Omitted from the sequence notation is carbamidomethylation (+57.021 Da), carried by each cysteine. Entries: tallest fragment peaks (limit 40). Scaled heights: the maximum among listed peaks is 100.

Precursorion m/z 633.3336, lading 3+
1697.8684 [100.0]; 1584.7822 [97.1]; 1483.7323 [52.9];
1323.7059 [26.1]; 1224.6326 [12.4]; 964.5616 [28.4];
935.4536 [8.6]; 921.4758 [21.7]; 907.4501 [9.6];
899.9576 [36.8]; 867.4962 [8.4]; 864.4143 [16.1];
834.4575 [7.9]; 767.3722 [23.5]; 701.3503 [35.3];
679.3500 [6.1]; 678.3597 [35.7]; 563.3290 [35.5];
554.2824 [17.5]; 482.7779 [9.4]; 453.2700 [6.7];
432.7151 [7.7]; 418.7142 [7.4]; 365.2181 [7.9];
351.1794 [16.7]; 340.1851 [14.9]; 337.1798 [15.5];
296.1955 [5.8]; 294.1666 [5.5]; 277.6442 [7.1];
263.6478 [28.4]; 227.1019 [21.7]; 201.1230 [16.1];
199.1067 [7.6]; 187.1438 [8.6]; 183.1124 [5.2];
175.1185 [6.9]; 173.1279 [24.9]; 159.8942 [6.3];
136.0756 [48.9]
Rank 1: no confident match
Observed mass: 1896.979 Da

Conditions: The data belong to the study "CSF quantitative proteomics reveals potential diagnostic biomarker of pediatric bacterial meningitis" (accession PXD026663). The sample is from Homo sapiens. Recorded for this sample: material: cerebrospinal fluid. The protein sample was treated with trypsin for digestion. Instrument used: Q Exactive. Multiply charged fragments may be listed at their singly charged m/z, since the data were charge-deconvoluted.